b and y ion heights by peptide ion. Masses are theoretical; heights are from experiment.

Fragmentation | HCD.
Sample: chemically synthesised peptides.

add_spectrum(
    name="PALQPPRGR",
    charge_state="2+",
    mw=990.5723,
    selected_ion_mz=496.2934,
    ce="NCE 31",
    data=[(169.097, 56, "b2+"), (175.119, 31, "y1+"), (232.140, 6, "y2+"), (282.181, 44, "b3+"), (291.677, 14, "y5++"), (355.706, 7, "y6++"), (410.240, 36, "b4+"), (412.248, 34, "y7++"), (447.767, 29, "y8++"), (485.294, 6, "y4+"), (582.347, 100, "y5+"), (710.406, 20, "y6+"), (823.490, 8, "y7+"), (894.527, 6, "y8+")]
)

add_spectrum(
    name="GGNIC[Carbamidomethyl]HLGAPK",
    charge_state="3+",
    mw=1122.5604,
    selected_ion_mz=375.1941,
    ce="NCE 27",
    data=[(115.050, 31, "b2+"), (147.113, 100, "y1+"), (229.093, 15, "b3+"), (243.158, 4, "y5++"), (244.166, 54, "y2+"), (311.687, 19, "y6++"), (315.203, 8, "y3+"), (342.177, 3, "b4+"), (372.224, 41, "y4+"), (391.703, 81, "y7++"), (405.190, 66, "b8++"), (448.245, 37, "y8++"), (485.308, 31, "y5+"), (505.266, 40, "y9++"), (533.777, 2, "y10++"), (622.367, 29, "y6+"), (782.398, 19, "y7+")]
)

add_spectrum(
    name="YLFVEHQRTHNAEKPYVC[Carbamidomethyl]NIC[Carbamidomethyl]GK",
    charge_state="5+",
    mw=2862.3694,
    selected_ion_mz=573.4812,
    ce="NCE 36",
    data=[(147.113, 24, "y1+"), (204.134, 53, "y2+"), (277.155, 26, "b2+"), (364.165, 100, "y3+"), (424.223, 6, "b3+"), (477.249, 28, "y4+"), (518.246, 7, "y13+++"), (555.757, 20, "y9++"), (591.292, 31, "y5+"), (619.805, 8, "y10++"), (656.333, 3, "b10++"), (684.326, 7, "y11++"), (692.335, 11, "y17+++"), (705.025, 4, "b17+++"), (738.021, 8, "y18+++"), (751.323, 63, "y6+"), (781.036, 14, "y19+++"), (789.393, 8, "b6+"), (850.391, 35, "y7+"), (1013.454, 12, "y8+"), (1110.507, 56, "y9+"), (1238.602, 4, "y10+")]
)

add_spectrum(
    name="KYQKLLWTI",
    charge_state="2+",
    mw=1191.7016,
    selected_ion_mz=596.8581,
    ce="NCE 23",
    data=[(132.102, 10, "y1+"), (233.150, 100, "y2+"), (292.166, 19, "b2+"), (419.229, 29, "y3+"), (420.224, 30, "b3+"), (480.787, 30, "b7++"), (531.311, 97, "b8++"), (548.319, 12, "b4+"), (661.403, 30, "b5+"), (773.492, 10, "y6+"), (774.487, 58, "b6+"), (901.551, 36, "y7+"), (960.567, 87, "b7+"), (1064.614, 93, "y8+")]
)

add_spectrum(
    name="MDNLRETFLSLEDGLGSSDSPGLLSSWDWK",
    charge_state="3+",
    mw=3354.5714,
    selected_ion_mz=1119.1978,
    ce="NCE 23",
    data=[(147.113, 4, "y1+"), (333.192, 5, "y2+"), (448.219, 5, "y3+"), (594.806, 8, "y10++"), (634.298, 6, "y4+"), (721.330, 6, "y5+"), (725.356, 3, "b12++"), (782.868, 4, "y14++"), (782.869, 4, "b13++"), (808.362, 20, "y6+"), (811.378, 10, "y15++"), (811.380, 10, "b14++"), (860.393, 3, "b7+"), (867.920, 7, "y16++"), (867.922, 7, "b15++"), (896.431, 6, "y17++"), (896.433, 6, "b16++"), (921.446, 10, "y7+"), (1007.461, 3, "b8+"), (1034.531, 3, "y8+"), (1040.978, 3, "b19++"), (1084.494, 6, "b20++"), (1091.552, 6, "y9+"), (1120.546, 100, "b9+"), (1188.605, 19, "y10+"), (1207.578, 4, "b10+"), (1274.615, 3, "b24++"), (1275.637, 11, "y11+"), (1320.662, 4, "b11+"), (1390.664, 5, "y12+"), (1477.696, 6, "y13+"), (1564.728, 5, "y14+"), (1564.731, 5, "b13+"), (1621.749, 8, "y15+"), (1621.753, 8, "b14+")]
)

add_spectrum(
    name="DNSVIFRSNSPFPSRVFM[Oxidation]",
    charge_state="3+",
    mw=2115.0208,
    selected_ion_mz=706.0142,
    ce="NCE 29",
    data=[(166.053, 20, "y1+"), (230.077, 27, "b2+"), (313.122, 5, "y2+"), (317.109, 21, "b3+"), (376.692, 25, "y6++"), (416.178, 11, "b4+"), (450.226, 3, "y7++"), (498.752, 17, "y8++"), (529.262, 4, "b5+"), (542.268, 3, "y9++"), (560.773, 5, "b10++"), (568.291, 2, "y4+"), (609.299, 3, "b11++"), (655.323, 5, "y5+"), (720.856, 8, "y12++"), (752.376, 87, "y6+"), (794.390, 44, "y13++"), (832.431, 4, "b7+"), (850.932, 100, "y14++"), (899.444, 10, "y7+"), (900.467, 30, "y15++"), (919.463, 3, "b8+"), (943.983, 38, "y16++"), (975.995, 4, "b17++"), (996.497, 18, "y8+"), (1033.506, 5, "b9+"), (1083.529, 2, "y9+"), (1120.538, 14, "b10+")]
)

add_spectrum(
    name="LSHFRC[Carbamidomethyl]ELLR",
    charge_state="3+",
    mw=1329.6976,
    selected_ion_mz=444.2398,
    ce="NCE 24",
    data=[(175.119, 4, "y1+"), (201.123, 12, "b2+"), (288.203, 2, "y2+"), (321.180, 2, "b5++"), (338.182, 6, "b3+"), (401.287, 4, "y3+"), (423.734, 6, "y6++"), (465.716, 4, "b7++"), (497.269, 54, "y7++"), (522.258, 2, "b8++"), (565.798, 82, "y8++"), (609.314, 100, "y9++"), (690.360, 4, "y5+")]
)

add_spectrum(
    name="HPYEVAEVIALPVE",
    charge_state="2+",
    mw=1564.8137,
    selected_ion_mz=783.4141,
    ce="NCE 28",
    data=[(148.060, 11, "y1+"), (235.119, 2, "b2+"), (247.129, 4, "y2+"), (344.182, 100, "y3+"), (457.266, 11, "y4+"), (463.224, 12, "b8++"), (519.766, 20, "b9++"), (555.285, 15, "b10++"), (626.293, 2, "b5+"), (826.373, 5, "b7+"), (925.441, 17, "b8+"), (1038.526, 12, "b9+"), (1109.563, 32, "b10+"), (1222.647, 47, "b11+")]
)